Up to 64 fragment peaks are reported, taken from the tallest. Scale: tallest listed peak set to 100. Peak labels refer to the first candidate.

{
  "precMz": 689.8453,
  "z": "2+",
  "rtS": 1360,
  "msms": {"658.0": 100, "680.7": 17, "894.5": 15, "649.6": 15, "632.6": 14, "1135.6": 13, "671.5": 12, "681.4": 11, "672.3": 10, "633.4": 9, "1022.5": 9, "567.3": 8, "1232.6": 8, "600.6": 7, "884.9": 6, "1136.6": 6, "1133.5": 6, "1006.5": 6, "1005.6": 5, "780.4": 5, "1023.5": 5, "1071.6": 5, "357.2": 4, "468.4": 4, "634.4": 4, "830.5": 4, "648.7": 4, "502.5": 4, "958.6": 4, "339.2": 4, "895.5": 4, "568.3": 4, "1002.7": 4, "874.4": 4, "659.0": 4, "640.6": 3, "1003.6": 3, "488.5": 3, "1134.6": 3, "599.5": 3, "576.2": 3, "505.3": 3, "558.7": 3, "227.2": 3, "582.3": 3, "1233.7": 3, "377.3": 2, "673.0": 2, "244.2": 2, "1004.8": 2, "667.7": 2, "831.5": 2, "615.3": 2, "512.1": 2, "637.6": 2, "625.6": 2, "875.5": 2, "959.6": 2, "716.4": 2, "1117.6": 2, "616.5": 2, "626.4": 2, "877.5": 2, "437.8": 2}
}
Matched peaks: 377.3 -> y3 +MVK | 505.3 -> y4 +Q | 576.2 -> y5 +A | 633.4 -> y6 +G | 780.4 -> y7 +M(+15.99) | 894.5 -> y8 +N | 1022.5 -> y9 +Q | 1135.6 -> y10 +L | 632.6 -> y11++ +K | 244.2 -> b2 +DK | 357.2 -> b3 +L | 599.5 -> b5 +QN | 874.4 -> b8 +M(+15.99)GA | 1133.5 -> b10 +QM | 1232.6 -> b11 +V | 615.3 -> y6-H2O | 877.5 -> y8-NH3 | 1117.6 -> y10-H2O | 227.2 -> b2-NH3 | 339.2 -> b3-H2O | 468.4 -> b4-NH3 | 582.3 -> b5-NH3 | 680.7 -> parent-H2O++ | 634.4 -> y6 isotope | 875.5 -> b8 isotope | 895.5 -> y8 isotope | 1023.5 -> y9 isotope | 1134.6 -> b10 isotope | 1136.6 -> y10 isotope | 1233.7 -> b11 isotope
Proposed sequence: DKLQNM(+15.99)GAQMVK
Certainty: very high
Calculated monoisotopic mass: 1377.6745 Da
Precursor error: +1.2 ppm
Backbone bonds with an ion: 11 of 11
Neutral mass: 1377.676 Da
Stretches of unproven order: none

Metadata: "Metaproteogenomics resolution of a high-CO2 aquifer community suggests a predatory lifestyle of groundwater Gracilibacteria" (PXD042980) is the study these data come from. Metaproteogenomics of a high-CO2 cold-water geyser groundwater community enriched in Gracilibacteria, sampled over a 12-day time series. Groundwater was sequentially filtered onto 0.2-µm and 0.1-µm filters; metaproteomes were measured for a time series of 0.2-µm filters, pooled size fractions and a bulk 0.1-µm filter to infer Gracilibacteria lifestyle from expressed proteins. Recorded for this sample: organism: groundwater microbial community; material: filtered groundwater biomass; setting: high-CO2 cold-water geyser groundwater; extract: SDS protein extract, in-gel tryptic digest. Proteolytic enzyme: trypsin. Fragmentation was carried out by CID, with LTQ Orbitrap Elite as the instrument. The fragment scans are low resolution (about ±0.5 m/z).